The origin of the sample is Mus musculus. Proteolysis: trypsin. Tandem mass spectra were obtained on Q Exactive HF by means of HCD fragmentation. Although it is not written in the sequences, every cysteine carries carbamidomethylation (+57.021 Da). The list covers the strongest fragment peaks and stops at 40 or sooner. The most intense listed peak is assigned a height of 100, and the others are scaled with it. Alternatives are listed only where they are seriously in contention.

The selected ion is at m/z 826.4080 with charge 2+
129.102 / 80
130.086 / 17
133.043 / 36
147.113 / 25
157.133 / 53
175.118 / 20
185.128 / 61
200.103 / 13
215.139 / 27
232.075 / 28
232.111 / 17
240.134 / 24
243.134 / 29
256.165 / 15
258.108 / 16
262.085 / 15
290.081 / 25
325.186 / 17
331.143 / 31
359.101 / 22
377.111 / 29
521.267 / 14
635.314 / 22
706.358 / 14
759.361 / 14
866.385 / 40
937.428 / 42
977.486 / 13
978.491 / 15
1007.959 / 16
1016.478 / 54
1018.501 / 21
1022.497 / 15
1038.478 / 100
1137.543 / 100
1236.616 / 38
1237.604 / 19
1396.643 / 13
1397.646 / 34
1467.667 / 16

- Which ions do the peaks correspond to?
    147.113 y1+
  706.358 y6+
  866.385 y7+
  937.428 y8+
  1038.478 y9+
  1137.543 y10+
  1236.616 y11+
  1396.643 y12+
  1467.667 y13+
  185.128 b2+
  256.165 b3+
  129.102 y1-H2O+
  130.086 y1-NH3+
  157.133 a2+
  215.139 internal-EL-CO
  232.075 internal-AC
  243.134 internal-EL
  331.143 internal-ACV
  133.043 C(cam) immonium

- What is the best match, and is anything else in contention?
  AIACVVTACSTELEK, probability 99%

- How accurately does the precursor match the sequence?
  Compared with the calculated m/z (826.4051), the error amounts to +3.5 ppm.

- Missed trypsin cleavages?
  No missed cleavages.